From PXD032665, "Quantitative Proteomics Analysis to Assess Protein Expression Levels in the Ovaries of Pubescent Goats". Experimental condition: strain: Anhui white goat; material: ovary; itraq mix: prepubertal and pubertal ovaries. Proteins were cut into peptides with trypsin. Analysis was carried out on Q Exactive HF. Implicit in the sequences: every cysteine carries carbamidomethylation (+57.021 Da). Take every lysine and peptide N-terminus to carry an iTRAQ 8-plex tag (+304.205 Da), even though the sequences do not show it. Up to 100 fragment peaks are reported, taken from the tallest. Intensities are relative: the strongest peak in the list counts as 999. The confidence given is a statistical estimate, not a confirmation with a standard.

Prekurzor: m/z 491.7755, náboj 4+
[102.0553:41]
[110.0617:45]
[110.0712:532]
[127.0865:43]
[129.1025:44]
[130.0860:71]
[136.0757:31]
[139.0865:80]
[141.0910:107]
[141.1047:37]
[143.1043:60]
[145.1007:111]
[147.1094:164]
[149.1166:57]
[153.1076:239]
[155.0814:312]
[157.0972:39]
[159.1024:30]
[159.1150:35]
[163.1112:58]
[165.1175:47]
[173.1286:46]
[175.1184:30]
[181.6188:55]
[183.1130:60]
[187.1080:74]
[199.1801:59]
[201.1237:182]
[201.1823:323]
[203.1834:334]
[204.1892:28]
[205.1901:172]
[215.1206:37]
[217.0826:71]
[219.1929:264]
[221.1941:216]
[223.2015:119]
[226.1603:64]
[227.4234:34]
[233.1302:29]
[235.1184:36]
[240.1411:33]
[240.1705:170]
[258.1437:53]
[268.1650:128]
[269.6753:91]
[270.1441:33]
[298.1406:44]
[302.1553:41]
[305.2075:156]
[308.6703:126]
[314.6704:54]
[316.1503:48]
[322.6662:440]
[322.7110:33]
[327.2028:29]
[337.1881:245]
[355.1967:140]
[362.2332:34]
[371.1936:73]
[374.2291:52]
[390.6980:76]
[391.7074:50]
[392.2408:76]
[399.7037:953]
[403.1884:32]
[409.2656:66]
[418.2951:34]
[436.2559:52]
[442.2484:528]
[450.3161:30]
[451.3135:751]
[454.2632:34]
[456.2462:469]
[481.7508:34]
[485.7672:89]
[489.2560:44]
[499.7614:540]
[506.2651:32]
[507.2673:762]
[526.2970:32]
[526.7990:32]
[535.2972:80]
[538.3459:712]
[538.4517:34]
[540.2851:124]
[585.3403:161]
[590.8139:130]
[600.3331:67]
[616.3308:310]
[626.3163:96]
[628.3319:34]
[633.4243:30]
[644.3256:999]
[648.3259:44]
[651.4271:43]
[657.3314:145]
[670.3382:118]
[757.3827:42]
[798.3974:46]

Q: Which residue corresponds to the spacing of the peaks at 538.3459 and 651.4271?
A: gap=113.0812; residue=leucine or isoleucine (L/I); residue mass=113.0841

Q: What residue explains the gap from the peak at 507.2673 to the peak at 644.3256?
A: The spacing comes out at 137.0583. That corresponds to histidine (H), residue mass 137.0589.

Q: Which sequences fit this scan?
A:
1. SDHPGISVTDLSK, probability 0.99

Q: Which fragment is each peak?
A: [(644.3256, "b3"), (399.7037, "b5^2+"), (507.2673, "b2"), (451.3135, "y1"), (538.3459, "y2"), (499.7614, "b7^2+"), (110.0712, "imm H"), (456.2462, "b6^2+"), (322.6662, "b3^2+"), (155.0814, "int. PG"), (616.3308, "a3"), (201.1237, "int. IS"), (305.2075, "intact tag"), (657.3314, "b10^2+"), (355.1967, "int. PGIS"), (590.8139, "b9-H2O^2+"), (268.1650, "int. PGI"), (540.2851, "b8-H2O^2+"), (626.3163, "b3-H2O"), (269.6753, "y2^2+"), (392.2408, "b1"), (390.6980, "b5-H2O^2+"), (187.1080, "int. SV"), (371.1936, "b4^2+"), (226.1603, "y1^2+"), (183.1130, "int. IS-H2O"), (258.1437, "int. GIS"), (316.1503, "int. VTD"), (173.1286, "int. IS-CO"), (798.3974, "b5"), (489.2560, "b2-H2O"), (648.3259, "b10-H2O^2+"), (127.0865, "int. PG-CO"), (651.4271, "y3"), (757.3827, "b12^2+"), (235.1184, "int. HP"), (454.2632, "int. PGISV"), (633.4243, "y3-H2O")]

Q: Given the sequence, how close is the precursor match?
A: m/z calculated: 491.7782. Resulting error: -5.4 ppm.